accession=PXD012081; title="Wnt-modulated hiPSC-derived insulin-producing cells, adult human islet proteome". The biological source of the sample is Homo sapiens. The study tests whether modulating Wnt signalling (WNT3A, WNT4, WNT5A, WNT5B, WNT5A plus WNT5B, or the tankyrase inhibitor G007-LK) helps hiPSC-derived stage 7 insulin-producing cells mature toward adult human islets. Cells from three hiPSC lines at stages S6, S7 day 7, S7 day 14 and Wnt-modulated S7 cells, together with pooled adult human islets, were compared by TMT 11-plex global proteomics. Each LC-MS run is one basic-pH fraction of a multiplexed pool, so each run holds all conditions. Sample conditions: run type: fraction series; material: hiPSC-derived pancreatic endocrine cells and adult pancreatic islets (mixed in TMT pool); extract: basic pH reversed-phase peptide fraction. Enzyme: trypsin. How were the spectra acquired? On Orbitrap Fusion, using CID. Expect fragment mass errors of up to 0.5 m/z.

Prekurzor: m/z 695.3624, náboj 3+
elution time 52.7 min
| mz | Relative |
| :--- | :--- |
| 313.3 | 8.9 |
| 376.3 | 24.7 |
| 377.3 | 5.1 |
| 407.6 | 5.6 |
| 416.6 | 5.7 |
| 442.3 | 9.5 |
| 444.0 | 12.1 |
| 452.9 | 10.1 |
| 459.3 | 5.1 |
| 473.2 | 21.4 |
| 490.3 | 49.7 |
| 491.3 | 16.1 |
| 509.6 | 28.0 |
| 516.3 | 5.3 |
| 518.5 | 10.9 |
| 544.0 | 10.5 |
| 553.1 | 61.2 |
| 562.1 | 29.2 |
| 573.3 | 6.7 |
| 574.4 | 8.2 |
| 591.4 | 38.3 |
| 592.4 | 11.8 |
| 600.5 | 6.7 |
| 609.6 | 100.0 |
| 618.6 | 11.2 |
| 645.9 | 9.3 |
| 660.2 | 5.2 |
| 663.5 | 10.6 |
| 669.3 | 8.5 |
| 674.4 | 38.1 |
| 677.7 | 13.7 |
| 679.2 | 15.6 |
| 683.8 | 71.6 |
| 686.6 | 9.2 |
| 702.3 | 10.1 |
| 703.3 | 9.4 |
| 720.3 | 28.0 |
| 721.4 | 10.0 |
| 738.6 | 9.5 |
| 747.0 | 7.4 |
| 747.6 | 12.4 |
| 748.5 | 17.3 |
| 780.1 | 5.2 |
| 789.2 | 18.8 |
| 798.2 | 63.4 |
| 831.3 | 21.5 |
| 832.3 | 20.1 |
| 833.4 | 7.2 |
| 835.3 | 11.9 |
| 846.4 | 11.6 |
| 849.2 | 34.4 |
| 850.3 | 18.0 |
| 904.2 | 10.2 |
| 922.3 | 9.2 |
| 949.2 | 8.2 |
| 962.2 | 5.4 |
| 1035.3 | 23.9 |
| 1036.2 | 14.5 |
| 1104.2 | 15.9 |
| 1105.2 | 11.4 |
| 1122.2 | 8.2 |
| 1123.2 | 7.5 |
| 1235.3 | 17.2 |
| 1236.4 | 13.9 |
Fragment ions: y1 376.3, y2 490.3, y3 591.4, y4 720.3, y5 849.2, y6 962.2, y10^2+ 669.3, b7 835.3, b8 922.3, b9 1035.3, b9^2+ 518.5, b11^2+ 618.6, b13^2+ 747.6, b14^2+ 798.2, y2-17 473.2, y4-18 702.3, y5-18 831.3, b11-18^2+ 609.6, b4 or b10^2+ 562.1, y1 isotope 377.3, y2 isotope 491.3, y3 isotope 592.4, y4 isotope 721.4, y5 isotope 850.3, b9 isotope 1036.2
Proposed sequence: [TMT6plex]-TSSGDASSLSIEETNK[TMT6plex]
Reliability: 0.99
Modifications: a TMT 6/10/11-plex tag on the N-terminus and a TMT 6/10/11-plex tag on K16
Chemical formula: C80[13C]8H148N20[15N]2O35
Precursor error: -1.6 ppm
Precursor neutral mass: 2083.065 Da
Order not fixed by the main ion series: T1-A6